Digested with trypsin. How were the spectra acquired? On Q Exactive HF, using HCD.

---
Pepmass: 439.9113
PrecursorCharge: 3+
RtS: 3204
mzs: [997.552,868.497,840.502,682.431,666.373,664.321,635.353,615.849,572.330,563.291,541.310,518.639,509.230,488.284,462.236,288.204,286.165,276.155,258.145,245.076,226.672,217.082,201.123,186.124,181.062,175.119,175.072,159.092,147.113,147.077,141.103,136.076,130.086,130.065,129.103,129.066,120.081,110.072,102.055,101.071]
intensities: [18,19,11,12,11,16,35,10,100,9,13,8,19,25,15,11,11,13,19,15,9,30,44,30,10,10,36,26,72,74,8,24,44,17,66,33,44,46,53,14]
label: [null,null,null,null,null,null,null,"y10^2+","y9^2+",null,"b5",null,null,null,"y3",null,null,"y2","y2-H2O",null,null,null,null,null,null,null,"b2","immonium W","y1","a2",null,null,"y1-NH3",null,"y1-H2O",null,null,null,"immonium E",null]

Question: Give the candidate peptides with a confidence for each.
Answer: SSPRLITTWEK, 99%

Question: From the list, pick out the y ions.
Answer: y1, y2, y3, y9 and y10.

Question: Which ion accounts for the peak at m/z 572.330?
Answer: The ion observed at m/z 572.330 is y9^2+. It represents the last 9 residues (PRLITTWEK), charge 2+.

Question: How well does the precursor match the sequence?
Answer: A theoretical m/z of 439.9102 puts the error at +2.4 ppm.